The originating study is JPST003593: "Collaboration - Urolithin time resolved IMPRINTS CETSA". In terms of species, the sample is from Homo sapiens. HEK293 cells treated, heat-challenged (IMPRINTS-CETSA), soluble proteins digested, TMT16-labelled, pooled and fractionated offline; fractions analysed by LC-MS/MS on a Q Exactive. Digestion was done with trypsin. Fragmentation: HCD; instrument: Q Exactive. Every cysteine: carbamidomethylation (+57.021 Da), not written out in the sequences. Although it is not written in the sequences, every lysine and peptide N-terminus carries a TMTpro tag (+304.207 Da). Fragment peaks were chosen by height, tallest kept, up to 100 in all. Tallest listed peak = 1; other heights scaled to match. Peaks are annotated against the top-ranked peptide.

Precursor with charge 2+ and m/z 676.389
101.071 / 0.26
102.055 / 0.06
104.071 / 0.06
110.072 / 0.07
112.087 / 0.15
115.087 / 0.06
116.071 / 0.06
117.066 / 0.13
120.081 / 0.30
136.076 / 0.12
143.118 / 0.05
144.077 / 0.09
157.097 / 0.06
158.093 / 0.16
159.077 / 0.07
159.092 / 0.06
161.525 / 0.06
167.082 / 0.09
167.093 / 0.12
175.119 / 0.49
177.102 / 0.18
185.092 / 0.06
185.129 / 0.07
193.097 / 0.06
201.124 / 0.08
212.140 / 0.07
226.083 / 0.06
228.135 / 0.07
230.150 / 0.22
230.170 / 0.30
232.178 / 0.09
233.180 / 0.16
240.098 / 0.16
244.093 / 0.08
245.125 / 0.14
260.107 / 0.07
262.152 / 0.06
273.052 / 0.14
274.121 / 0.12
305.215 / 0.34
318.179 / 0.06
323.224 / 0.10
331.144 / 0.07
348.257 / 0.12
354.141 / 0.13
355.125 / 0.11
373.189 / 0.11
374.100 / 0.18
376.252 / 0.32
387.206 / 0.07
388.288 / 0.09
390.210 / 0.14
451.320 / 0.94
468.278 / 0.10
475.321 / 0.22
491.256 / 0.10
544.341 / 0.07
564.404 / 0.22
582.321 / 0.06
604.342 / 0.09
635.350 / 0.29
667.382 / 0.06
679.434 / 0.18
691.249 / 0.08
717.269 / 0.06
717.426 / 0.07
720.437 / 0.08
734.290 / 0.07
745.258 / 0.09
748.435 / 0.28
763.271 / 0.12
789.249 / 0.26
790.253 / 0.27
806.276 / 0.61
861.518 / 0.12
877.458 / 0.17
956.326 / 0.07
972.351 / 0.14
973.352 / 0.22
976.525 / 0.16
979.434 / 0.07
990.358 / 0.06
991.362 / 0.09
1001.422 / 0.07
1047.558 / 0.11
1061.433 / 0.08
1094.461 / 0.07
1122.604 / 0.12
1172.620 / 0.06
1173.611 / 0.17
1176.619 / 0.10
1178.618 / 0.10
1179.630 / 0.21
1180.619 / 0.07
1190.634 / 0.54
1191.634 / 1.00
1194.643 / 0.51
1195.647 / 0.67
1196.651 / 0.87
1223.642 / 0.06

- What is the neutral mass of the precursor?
  Computed: 1350.763 Da. Method: (m/z − 1.00728) × 2.

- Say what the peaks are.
  175.119: y1 +R; 262.152: y2 +S; 390.210: y4 +GA; 491.256: y5 +T; 604.342: y6 +L; 717.426: y7 +L; 877.458: y8 +C; 976.525: y9 +V; 376.252: b1 +A; 475.321: b2 +V; 635.350: b3 +C; 748.435: b4 +L; 861.518: b5 +L; 158.093: y1-NH3; 245.125: y2-NH3; 348.257: a1; 720.437: a4; 667.382: precursor-H2O^2; 112.087: immonium R-NH3; 305.215: intact tag

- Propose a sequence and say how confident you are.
  AVCLLTGASR (near certain)